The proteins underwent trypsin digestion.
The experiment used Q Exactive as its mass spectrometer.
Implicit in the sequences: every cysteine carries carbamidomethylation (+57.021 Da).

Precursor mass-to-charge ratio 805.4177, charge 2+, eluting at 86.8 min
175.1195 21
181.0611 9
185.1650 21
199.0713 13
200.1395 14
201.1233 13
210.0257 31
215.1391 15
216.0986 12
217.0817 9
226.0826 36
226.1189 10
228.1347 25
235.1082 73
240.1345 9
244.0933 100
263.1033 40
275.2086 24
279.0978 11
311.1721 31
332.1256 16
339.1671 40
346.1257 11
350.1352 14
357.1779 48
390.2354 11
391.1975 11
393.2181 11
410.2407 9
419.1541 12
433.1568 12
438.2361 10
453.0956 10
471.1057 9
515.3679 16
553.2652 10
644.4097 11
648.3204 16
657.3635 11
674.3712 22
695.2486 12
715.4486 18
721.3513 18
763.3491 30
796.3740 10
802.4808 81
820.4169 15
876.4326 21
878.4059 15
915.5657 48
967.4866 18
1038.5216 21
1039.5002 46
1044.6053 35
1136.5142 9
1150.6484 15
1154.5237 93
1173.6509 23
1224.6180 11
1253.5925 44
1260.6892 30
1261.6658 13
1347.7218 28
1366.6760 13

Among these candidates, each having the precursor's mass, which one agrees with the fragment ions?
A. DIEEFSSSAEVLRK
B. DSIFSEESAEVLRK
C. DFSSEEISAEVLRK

Answer: C (DFSSEEISAEVLRK). In terms of matched b and y ions, the counts are 4 for A, 4 for B and 12 for C.

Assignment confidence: 99%
Peak assignments:
235.1082: a2+
263.1033: b2+
332.1256: b3-H2O+
346.1257: internal SEE
350.1352: b3+
419.1541: b4-H2O+
433.1568: internal SSEE
515.3679: y4+
644.4097: y5+
695.2486: b6+
715.4486: y6+
802.4808: y7+
915.5657: y8+
1044.6053: y9+
1173.6509: y10+
1260.6892: y11+
1347.7218: y12+